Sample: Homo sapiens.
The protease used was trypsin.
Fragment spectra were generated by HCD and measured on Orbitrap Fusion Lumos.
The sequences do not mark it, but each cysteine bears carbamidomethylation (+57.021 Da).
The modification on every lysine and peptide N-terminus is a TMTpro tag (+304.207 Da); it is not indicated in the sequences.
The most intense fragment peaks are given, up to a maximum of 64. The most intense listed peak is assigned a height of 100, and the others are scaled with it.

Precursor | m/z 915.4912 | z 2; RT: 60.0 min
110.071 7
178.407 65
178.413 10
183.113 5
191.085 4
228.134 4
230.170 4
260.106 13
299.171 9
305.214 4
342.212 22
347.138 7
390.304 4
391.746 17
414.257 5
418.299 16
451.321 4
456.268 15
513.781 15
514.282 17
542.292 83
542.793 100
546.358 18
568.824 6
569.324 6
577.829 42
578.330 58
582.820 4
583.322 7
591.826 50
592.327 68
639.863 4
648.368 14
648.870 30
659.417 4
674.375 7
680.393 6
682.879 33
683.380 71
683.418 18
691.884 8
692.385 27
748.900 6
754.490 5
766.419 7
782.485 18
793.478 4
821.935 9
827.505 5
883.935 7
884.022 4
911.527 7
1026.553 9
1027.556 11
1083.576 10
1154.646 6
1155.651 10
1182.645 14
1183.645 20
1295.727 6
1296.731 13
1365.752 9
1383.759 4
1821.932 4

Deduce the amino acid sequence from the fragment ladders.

Taking the precursor at m/z 915.4912 with its charge of 2+, we get a neutral mass of 1828.968 Da.

Reading from the N-terminal end, the b series starts at a proton (1.007):
b1 418.299: +417.292 = L/I with the terminal +304.21
b2 546.358: +128.059 = Q
b3 683.418: +137.060 = H
b4 782.485: +99.067 = V
b5 911.527: +129.042 = E
b6 1026.553: +115.026 = D
b7 1083.576: +57.023 = G
b8 1182.645: +99.069 = V
b9 1295.727: +113.082 = L/I
Remainder from the last b ion to MH+ minus water: 516.24 = an unread stretch

Together the steps give LQHVEDGVL(516.24 Da), with each open stretch written as its mass. L = Leu or Ile.

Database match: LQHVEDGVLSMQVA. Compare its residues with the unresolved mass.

- SMQVA: calculated 516.237, observed 516.24
Total: 1828.968 Da calculated, 1828.968 Da from the precursor.

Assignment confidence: 0.99
Labelled peaks:
542.793 → b(7)++ 13C
542.292 → b(7)++
592.327 → b(8)++ 13C
591.826 → b(8)++
682.879 → b(10)-H2O++
546.358 → b(2)
782.485 → b(4)
683.418 → b(3)
418.299 → b(1)
648.368 → b(9)++
1182.645 → b(8)
1027.556 → b(6) 13C
1083.576 → b(7)
1026.553 → b(6)
299.171 → y(3)-H2O
691.884 → b(10)++
911.527 → b(5)
347.138 → int. SMQ
110.071 → H immonium
1154.646 → a(8)
1295.727 → b(9)
754.490 → a(4)
582.820 → b(8)-H2O++
390.304 → a(1)
305.214 → cleaved tag